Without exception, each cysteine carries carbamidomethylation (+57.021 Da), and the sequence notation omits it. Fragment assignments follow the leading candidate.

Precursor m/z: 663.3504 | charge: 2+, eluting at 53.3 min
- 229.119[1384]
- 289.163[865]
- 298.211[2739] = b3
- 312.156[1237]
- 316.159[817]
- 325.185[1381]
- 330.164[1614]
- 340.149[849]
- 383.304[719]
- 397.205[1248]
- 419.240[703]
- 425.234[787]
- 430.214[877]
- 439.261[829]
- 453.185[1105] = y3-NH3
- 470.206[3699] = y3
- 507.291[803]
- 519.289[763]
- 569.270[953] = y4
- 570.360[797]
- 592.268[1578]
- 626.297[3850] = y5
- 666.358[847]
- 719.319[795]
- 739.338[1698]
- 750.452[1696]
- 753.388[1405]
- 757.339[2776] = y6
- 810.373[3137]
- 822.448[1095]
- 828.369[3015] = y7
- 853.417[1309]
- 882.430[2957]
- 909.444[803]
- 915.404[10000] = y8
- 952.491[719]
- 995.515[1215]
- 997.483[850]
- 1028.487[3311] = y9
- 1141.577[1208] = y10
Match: LALLSAMGVCYK, 99%
Calculated monoisotopic mass: 1324.6883 Da | Precursor error: -1.6 ppm | Cleavages seen: 8 of 11 | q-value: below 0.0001 | Neutral mass: 1324.686 Da | Order not shown by the fragments: L1-A2, C10-K12

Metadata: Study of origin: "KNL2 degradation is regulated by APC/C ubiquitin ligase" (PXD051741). This sample is of Arabidopsis thaliana origin. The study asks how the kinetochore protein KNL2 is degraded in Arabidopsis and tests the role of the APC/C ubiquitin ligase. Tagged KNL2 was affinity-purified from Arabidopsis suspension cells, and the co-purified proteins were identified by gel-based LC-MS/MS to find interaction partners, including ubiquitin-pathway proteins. Experimental condition: extract: IgG bead affinity purification, in-gel tryptic digest. Protease: trypsin. The measurements were made on maXis.